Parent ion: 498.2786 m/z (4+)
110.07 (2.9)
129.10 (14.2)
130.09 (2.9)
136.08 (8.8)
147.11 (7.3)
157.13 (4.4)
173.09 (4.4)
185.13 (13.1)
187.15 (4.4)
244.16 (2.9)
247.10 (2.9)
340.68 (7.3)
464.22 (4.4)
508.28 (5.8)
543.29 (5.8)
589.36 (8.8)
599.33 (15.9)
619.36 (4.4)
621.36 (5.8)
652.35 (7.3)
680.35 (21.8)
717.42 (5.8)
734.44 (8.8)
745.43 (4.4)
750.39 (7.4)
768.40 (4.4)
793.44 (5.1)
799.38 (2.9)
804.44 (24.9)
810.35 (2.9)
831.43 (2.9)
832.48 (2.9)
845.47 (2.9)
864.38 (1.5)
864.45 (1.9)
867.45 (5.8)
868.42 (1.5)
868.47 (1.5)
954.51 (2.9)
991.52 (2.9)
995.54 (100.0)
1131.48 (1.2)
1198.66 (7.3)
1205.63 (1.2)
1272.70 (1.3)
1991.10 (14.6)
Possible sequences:
1. LRGESHIPTHQIIYTPK	0.99
Formula: C90H144N26O25
Mass error: +2.9 ppm
Bonds covered: 9 of 16
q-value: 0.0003
Precursor neutral mass: 1989.085 Da
Peak assignments: y1 at 147.11, y2 at 244.16, y4 at 508.28, y5 at 621.36, y6 at 734.44, y10++ at 599.33, b5 at 543.29, b6 at 680.35, b6++ at 340.68, b7 at 793.44, b9 at 991.52, y1-H2O at 129.10, y1-NH3 at 130.09, y6-NH3 at 717.42, y7-NH3 at 845.47, a6 at 652.35, parent++ at 995.54, immonium H at 110.07, immonium Y at 136.08

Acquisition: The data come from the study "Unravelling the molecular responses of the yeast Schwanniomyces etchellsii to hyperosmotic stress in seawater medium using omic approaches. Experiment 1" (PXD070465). Sample conditions: organism: Schwanniomyces etchellsii; strain: CECT 11406; material: yeast cells. Enzymatic digestion was performed using trypsin. Spectrometer: TripleTOF 6600+.